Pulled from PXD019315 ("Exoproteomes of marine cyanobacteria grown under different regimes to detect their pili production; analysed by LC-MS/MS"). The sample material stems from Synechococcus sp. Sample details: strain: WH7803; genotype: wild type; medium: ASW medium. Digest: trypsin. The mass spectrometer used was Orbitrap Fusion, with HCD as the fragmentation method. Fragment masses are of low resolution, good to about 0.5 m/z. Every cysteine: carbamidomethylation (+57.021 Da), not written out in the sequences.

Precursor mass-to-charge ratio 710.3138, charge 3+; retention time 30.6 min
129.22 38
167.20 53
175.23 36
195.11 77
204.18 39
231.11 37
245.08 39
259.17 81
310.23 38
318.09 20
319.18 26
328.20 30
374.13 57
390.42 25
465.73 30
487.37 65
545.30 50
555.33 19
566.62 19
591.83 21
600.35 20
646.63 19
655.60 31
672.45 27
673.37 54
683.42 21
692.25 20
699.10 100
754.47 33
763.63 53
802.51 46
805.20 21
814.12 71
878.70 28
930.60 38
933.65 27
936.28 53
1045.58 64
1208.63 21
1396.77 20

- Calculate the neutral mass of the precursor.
  First m/z − 1.00728, then × 3: 2127.920 Da.

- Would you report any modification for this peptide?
  Yes, the peptide carries cyclisation to pyroglutamate on the N-terminus and oxidation on M2.

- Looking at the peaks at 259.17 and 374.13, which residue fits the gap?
  Gap of 114.96 observed, consistent with residue mass 115.03 for aspartate (D).

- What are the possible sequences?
  [-17.0265]-QM[+15.9949]DETESTYDKEKLQER (firm)

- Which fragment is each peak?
  699.10 -> y11²⁺, 259.17 -> b2, 814.12 -> y13²⁺, 1045.58 -> y8, 374.13 -> b3, 673.37 -> y5, 763.63 -> y12²⁺, 936.28 -> y15²⁺, 545.30 -> y4, 802.51 -> y6, 930.60 -> y7, 231.11 -> a2, 175.23 -> y1, 655.60 -> y10²⁺, 878.70 -> y14²⁺, 1208.63 -> y9, 805.20 -> y13-H2O²⁺, 1396.77 -> y11, 600.35 -> b10²⁺, 566.62 -> b14³⁺

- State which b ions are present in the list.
  b2, b3, b10 and b14.

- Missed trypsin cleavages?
  Number missed: 2, directly after K11 and K13.

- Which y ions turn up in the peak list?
  y1, y4, y5, y6, y7, y8, y9, y10, y11, y12, y13, y14 and y15.

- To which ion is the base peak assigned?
  The signal at m/z 699.10 is annotated y11²⁺: the last 11 residues (STYDKEKLQER), charge 2+.